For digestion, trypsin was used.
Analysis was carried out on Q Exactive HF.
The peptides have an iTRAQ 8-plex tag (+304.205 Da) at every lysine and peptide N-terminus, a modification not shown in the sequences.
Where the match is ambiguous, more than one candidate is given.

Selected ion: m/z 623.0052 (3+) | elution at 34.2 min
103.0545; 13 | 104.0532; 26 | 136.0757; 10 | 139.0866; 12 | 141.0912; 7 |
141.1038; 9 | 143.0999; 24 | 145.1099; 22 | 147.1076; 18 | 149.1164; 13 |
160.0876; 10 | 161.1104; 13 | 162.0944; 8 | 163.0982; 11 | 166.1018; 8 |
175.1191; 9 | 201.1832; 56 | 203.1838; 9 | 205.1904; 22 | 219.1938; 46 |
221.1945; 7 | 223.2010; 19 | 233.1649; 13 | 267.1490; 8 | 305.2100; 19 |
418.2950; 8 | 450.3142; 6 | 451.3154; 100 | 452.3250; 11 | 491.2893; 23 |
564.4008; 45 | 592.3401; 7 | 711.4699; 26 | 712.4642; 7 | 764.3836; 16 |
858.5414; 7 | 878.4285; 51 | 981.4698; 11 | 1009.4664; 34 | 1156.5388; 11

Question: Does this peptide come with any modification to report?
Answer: Negative.

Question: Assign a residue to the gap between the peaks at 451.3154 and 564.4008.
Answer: The match is leucine or isoleucine (L/I): gap 113.0854, residue mass 113.0841.

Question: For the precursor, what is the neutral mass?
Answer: Evaluating 3 × (m/z − 1.00728) gives 1865.994 Da.

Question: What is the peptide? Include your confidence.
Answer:
#1 WTGDNMFFIK, 99%

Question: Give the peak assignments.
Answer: 451.3154 -> y1; 564.4008 -> y2; 711.4699 -> y3; 858.5414 -> y4; 491.2893 -> b1; 592.3401 -> b2; 764.3836 -> b4; 878.4285 -> b5; 1009.4664 -> b6; 1156.5388 -> b7; 981.4698 -> a6; 104.0532 -> Imm-M; 305.2100 -> intact tag

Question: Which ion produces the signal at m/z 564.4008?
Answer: m/z 564.4008 represents y2, namely the last 2 residues (IK), charge 1+.

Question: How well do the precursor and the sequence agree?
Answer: Error in ppm: -1.2 (calculated m/z 623.0059).

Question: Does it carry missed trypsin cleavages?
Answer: Count: 0.